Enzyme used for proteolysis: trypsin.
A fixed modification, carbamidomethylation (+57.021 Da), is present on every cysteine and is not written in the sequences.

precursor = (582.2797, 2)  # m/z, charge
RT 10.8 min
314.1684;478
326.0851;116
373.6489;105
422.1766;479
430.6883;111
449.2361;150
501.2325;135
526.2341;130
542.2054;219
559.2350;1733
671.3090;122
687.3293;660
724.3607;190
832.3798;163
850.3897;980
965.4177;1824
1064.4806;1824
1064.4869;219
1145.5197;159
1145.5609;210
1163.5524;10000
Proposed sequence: VVDYKHCSR
Estimated probability: 99%
PTMs: only the fixed ones
Formula: C49H78N16O15S
Mass error: -9.0 ppm
Intensity explained: 84%
Cleavages seen: 6 of 8
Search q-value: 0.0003
Observed mass: 1162.545 Da
Residues whose order the peaks leave open: C7-R9
Labelled peaks: {"314.1684": "b3", "422.1766": "y3", "542.2054": "y4-NH3", "559.2350": "y4", "687.3293": "y5", "832.3798": "y6-H2O", "850.3897": "y6", "965.4177": "y7", "1064.4869": "y8", "1163.5524": "precursor"}